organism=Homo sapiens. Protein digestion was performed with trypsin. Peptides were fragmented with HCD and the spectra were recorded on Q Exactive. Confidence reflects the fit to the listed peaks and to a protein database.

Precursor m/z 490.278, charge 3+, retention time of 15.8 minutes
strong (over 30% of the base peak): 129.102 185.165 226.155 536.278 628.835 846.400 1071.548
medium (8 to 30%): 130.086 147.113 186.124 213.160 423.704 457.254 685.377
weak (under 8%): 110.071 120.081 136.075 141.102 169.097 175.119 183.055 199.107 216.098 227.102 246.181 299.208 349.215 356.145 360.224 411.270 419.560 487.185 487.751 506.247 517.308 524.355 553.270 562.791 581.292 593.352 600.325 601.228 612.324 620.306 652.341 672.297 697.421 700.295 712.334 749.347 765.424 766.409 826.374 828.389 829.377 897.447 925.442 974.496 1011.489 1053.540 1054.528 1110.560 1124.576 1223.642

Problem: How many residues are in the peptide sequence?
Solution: It contains 13 residues.

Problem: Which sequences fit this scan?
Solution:
* VLGKPKPEEMNVK, probability 0.99

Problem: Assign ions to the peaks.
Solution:
ion	m/z
y1	147.113
y2	246.181
y3	360.224
y5	620.306
y6	749.347
y7	846.400
y7(2+)	423.704
y8	974.496
y8(2+)	487.751
y9	1071.548
y9(2+)	536.278
y10(2+)	600.325
y11(2+)	628.835
y11(3+)	419.560
y12(2+)	685.377
y12(3+)	457.254
b2	213.160
b11	1223.642
b11(2+)	612.324
y1-H2O	129.102
y1-NH3	130.086
y7-H2O	828.389
y7-NH3	829.377
y9-H2O	1053.540
y9-NH3	1054.528
a2	185.165
GK internal	186.124
PE-CO internal	199.107
KP internal	226.155
PE internal	227.102
LGK internal	299.208
PEE internal	356.145
GKPK internal	411.270
PEEM internal	487.185
PKPEE internal	581.292
PEEMN internal	601.228
PEEMNV internal	700.295
PKPEEM internal	712.334